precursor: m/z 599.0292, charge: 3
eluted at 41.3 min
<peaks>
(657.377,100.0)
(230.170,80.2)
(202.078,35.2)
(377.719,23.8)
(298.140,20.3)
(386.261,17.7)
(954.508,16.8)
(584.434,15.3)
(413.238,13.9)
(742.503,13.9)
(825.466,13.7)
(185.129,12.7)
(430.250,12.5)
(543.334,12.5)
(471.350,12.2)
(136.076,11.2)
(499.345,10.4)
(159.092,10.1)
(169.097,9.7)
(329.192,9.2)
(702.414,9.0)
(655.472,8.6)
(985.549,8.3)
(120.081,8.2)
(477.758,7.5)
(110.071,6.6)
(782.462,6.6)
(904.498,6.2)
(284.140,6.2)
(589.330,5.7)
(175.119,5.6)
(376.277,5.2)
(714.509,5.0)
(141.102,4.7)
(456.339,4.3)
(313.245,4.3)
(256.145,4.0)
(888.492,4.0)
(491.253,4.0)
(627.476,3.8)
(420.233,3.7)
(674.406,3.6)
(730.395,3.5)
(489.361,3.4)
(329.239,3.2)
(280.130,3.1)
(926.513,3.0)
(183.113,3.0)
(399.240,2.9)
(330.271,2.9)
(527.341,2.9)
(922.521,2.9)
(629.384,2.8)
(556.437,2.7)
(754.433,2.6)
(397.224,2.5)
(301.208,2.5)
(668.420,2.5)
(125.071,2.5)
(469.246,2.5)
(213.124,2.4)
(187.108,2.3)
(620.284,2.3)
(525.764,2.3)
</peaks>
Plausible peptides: not identified

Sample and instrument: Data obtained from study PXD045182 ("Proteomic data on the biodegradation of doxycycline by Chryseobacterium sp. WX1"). In terms of species, the sample is from Chryseobacterium sp. P567. Experimental condition: strain: WX1; material: cells; time: 24 h; medium: doxycycline degradation medium. The sample was digested using trypsin. Measured on Orbitrap Exploris 480 (HCD).